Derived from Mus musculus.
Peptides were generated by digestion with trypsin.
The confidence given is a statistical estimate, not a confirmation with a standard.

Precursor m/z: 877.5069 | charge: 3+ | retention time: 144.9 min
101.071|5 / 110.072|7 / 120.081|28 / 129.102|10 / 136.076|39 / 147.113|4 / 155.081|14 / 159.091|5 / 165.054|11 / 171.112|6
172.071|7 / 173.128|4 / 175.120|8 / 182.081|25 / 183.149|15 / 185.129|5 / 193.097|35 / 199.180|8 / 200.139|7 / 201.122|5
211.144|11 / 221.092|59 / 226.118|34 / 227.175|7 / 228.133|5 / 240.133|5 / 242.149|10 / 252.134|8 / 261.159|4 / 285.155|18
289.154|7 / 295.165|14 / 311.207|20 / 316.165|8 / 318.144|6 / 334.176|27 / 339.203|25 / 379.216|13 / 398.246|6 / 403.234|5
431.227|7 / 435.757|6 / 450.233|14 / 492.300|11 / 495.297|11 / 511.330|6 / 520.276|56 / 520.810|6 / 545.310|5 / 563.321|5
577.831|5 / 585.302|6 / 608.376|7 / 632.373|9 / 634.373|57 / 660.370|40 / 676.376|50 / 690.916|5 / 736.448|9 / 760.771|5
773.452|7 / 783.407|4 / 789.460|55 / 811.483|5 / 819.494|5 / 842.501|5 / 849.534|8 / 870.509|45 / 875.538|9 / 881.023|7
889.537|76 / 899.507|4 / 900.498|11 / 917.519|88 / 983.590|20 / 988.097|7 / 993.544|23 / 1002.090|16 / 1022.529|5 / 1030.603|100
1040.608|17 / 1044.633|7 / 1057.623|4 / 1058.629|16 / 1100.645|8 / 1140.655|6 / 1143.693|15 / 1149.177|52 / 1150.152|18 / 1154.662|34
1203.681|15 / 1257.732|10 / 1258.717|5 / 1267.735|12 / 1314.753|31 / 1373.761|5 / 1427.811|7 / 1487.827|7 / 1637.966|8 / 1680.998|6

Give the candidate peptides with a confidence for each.
GYLPPGPTPLPLLGNLLQLRPGALY (confident, 99%)

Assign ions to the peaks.
y9	1030.603
y8	917.519
b2	221.092
y5	520.276
y7	789.460
y22++	1149.177
y6	676.376
immonium Y	136.076
a2	193.097
internal-PGA	226.118
y12	1314.753
b3	334.176
y1	182.081
internal-PGAL	339.203
b10	993.544
internal-LGN	285.155
y10	1143.693
internal-LP-CO	183.149
b12	1203.681
internal-PG	155.081
y2	295.165
internal-PPGPT	450.233
y8-NH3	900.498
internal-LP	211.144
y11	1257.732
internal-LQ	242.149
b3-H2O	316.165
y21++	1100.645
internal-LL-CO	199.180
internal-PPG	252.134
y15	1637.966
internal-GN	172.071
b15	1487.827
internal-NL-CO	200.139
internal-LL	227.175
b4	431.227
internal-PLLGNL	608.376
b6	585.302
y22-NH3++	1140.655
internal-LG	171.112
a4	403.234
internal-PGPTPL	563.321
y15++	819.494
immonium Q	101.071
internal-NL	228.133
internal-AL	185.129
b8	783.407

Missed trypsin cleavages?
None were missed.

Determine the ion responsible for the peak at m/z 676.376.
Ion y6 is the peak at m/z 676.376: the last 6 residues (RPGALY), charge 1+.

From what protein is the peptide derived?
Cytochrome P450 2S1 (Cyp2s1, Q9DBX6), residues 31 to 55.

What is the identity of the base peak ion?
The m/z 1030.603 peak is y9, meaning the last 9 residues (LQLRPGALY), charge 1+.